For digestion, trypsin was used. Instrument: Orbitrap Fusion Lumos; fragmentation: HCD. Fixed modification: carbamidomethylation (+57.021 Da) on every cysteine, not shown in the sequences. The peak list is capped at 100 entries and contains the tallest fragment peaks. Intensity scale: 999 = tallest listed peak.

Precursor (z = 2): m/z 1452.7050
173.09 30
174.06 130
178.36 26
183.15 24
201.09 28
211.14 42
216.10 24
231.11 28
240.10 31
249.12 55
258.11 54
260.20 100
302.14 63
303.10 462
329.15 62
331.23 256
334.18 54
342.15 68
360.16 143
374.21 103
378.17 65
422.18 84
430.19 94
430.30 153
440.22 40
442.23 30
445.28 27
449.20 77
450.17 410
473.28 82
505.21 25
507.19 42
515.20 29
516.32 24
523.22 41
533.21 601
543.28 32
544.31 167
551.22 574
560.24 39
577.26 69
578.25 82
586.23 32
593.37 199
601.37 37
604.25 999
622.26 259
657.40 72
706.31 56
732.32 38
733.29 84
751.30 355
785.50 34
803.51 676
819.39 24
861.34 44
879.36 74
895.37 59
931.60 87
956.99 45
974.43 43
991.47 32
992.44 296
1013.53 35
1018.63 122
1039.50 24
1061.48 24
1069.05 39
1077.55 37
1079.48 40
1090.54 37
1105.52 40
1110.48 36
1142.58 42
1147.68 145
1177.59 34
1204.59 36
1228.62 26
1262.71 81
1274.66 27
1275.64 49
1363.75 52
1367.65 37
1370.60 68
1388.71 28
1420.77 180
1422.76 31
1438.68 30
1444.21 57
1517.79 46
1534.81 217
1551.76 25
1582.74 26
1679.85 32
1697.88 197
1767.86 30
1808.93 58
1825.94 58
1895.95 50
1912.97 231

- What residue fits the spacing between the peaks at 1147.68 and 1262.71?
  The gap is 115.03, which matches aspartate (D), residue mass 115.03.

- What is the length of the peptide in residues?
  Residue count: 25.

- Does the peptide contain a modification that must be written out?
  Yes. What should be reported: acetylation on the N-terminus.

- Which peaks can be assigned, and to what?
  y2 +IK at 260.20 | y3 +A at 331.23 | y4 +V at 430.30 | y5 +Y at 593.37 | y7 +PI at 803.51 | y8 +K at 931.60 | y9 +S at 1018.63 | y10 +E at 1147.68 | y11 +D at 1262.71 | y12 +T at 1363.75 | y13 +G at 1420.77 | y14 +N at 1534.81 | y15 +Y at 1697.88 | y16 +Q at 1825.94 | y17 +S at 1912.97 | y17^2 at 956.99 | y18^2 +L at 1013.53 | y21^2 +AEQ at 1177.59 | b1 +(ac)-M at 174.06 | b2 +E at 303.10 | b3 +F at 450.17 | b4 +T at 551.22 | b5 +A at 622.26 | b6 +E at 751.30 | b7 +Q at 879.36 | b8 +L at 992.44 | b9 +S at 1079.48 | b11 +QY at 1370.60 | y14-NH3 at 1517.79 | y15-H2O at 1679.85 | y16-NH3 at 1808.93 | y17-NH3 at 1895.95 | y19-NH3^2 at 1069.05 | b4-H2O at 533.21 | b5-H2O at 604.25 | b6-H2O at 733.29 | b7-H2O at 861.34 | b8-H2O at 974.43 | a3 at 422.18 | a4 at 523.22 | precursor-NH3^2 at 1444.21 | TA internal at 173.09 | PI-CO internal at 183.15 | AE internal at 201.09 | PI internal at 211.14 | SQ internal at 216.10 | FT-H2O internal at 231.11 | EQ-H2O internal at 240.10 | FT internal at 249.12 | EQ internal at 258.11 | TAE internal at 302.14 | AEQ internal at 329.15 | YVA internal at 334.18 | EFT-H2O internal at 360.16 | PIY internal at 374.21 | EFT internal at 378.17 | TAEQ internal at 430.19 | AEQL internal at 442.23 | EFTA internal at 449.20 | PIYV internal at 473.28 | PIYVA internal at 544.31 | PIYVAI internal at 657.40

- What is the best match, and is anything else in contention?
  (ac)-MEFTAEQLSQYNGTDESKPIYVAIK, probability 99%

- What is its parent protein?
  Probable steroid-binding protein 3 (MP3, Q9SK39), residues 1 to 25.

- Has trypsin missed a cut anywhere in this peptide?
  There are none.

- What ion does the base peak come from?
  The peak at m/z 604.25 is the ion b5-H2O, which here means the first 5 residues (MEFTA), charge 1+ after loss of water.